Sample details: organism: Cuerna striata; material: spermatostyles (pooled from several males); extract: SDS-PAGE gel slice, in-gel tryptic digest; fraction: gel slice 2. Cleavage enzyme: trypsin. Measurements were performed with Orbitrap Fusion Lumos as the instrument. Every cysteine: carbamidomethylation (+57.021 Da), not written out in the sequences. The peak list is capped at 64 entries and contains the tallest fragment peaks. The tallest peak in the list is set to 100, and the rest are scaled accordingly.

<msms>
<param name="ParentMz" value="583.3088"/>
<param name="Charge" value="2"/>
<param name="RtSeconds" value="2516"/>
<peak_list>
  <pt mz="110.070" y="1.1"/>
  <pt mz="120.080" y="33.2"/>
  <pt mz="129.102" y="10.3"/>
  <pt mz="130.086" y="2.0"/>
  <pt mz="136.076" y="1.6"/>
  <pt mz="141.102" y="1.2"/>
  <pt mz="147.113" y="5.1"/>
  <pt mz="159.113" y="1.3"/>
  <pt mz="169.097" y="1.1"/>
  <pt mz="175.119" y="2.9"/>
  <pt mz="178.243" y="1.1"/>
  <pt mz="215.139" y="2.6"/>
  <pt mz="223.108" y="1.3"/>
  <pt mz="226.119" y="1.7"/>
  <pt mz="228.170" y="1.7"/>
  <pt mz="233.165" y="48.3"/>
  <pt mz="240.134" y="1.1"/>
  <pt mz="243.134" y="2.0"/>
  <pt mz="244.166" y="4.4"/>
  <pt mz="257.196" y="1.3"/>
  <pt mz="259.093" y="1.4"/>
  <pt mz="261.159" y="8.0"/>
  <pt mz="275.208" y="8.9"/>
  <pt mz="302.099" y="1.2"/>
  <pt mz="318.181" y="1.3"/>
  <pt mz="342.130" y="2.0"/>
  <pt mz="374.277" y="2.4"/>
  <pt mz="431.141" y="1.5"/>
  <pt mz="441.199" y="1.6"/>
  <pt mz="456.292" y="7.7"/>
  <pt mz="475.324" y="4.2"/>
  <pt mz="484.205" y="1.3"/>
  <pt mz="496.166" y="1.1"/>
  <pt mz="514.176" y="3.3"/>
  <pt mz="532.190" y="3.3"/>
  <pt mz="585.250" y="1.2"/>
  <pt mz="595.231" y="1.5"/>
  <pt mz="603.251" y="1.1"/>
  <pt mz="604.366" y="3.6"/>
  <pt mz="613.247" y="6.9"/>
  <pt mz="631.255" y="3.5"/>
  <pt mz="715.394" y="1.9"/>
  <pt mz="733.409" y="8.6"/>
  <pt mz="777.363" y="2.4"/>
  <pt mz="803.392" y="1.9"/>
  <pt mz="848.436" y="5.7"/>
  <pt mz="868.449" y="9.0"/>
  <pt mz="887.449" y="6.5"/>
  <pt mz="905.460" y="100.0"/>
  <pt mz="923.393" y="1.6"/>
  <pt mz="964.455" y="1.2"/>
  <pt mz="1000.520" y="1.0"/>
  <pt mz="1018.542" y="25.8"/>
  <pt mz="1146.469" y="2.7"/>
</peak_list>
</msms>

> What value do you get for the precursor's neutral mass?
Taking the proton mass 1.00728 off the m/z and then multiplying by 2 gives 1164.603 Da.

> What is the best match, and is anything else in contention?
FLGDEETVKK
P(correct): 99%

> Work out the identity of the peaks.
- y1, 147.11
- y2, 275.21
- y3, 374.28
- y4, 475.32
- y5, 604.37
- y6, 733.41
- y7, 848.44
- y8, 905.46
- y9, 1018.54
- b2, 261.16
- b3, 318.18
- y1-H2O, 129.10
- y1-NH3, 130.09
- y2-H2O, 257.20
- y6-H2O, 715.39
- y8-H2O, 887.45
- a2, 233.17
- internal VK, 228.17
- internal EE, 259.09
- internal GDE, 302.10
- internal GDEE, 431.14
- Imm-F, 120.08

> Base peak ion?
Assignment for m/z 905.460: y8, i.e. the last 8 residues (GDEETVKK), charge 1+.

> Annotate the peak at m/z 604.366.
m/z 604.366 = y5; the last 5 residues (ETVKK), charge 1+.

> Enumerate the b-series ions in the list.
b2 and b3.

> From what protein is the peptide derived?
phosphoglycerate mutase (2,3-diphosphoglycerate-dependent) (g.31924, A0A1B6GBY2, Cuerna arida), residues 124 to 133 (not unique: other genes encoding it, 1).